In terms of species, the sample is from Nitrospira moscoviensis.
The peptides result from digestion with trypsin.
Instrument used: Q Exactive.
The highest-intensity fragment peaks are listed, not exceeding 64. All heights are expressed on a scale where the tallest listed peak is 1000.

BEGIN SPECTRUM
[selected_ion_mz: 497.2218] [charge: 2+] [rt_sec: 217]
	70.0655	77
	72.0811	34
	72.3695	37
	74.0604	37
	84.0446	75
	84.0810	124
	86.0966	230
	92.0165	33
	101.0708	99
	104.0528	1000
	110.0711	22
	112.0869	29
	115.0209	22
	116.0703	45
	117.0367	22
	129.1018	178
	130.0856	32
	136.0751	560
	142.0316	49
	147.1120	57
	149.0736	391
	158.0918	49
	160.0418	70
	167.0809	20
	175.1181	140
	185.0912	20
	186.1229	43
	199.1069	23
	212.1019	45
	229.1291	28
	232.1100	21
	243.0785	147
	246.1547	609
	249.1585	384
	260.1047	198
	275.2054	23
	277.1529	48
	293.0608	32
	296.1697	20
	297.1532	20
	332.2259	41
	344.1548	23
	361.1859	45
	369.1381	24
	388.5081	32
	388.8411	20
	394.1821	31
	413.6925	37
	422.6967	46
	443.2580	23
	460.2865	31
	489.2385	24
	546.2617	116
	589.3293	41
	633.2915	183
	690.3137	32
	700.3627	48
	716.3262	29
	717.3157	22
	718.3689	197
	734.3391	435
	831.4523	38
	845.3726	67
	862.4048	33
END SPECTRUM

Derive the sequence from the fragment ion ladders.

The precursor at m/z 497.2218 with charge 2+ has a neutral mass of 992.429 Da.

For the y series, read from the C-terminus and start from water plus a proton (19.018):
y1 175.1181: +156.1003 = R
y2 246.1547: +71.0366 = A
y4 489.2385: +243.0838 = perhaps D + Q, or E + N, or G + W (order unknown)
y5 546.2617: +57.0232 = G
y6 633.2915: +87.0298 = S
y7 734.3391: +101.0476 = T
y8 862.4048: +128.0657 = Q
Remaining mass between the last y ion and MH+: 131.03 = M

Combined: MQTSG(243.0838 Da)AR. These steps give only the mass of each gap.

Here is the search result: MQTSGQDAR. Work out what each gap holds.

The gap of 243.0838 is QD, calculated 243.086.
Its calculated mass is 992.435 Da, and the precursor gives 992.429.

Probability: 99%
What each peak is:
* 104.0528 = imm(M)
* 246.1547 = y2
* 734.3391 = y7
* 260.1047 = b2
* 633.2915 = y6
* 243.0785 = b2-NH3
* 175.1181 = y1
* 546.2617 = y5
* 101.0708 = imm(Q)
* 84.0446 = imm(Q-NH3)
* 845.3726 = y8-NH3
* 158.0918 = y1-NH3
* 422.6967 = y8-H2O++
* 74.0604 = imm(T)
* 862.4048 = y8
* 112.0869 = imm(R-NH3)
* 716.3262 = y7-H2O
* 229.1291 = y2-NH3
* 489.2385 = y4
* 344.1548 = y3-NH3
* 717.3157 = y7-NH3
* 232.1100 = a2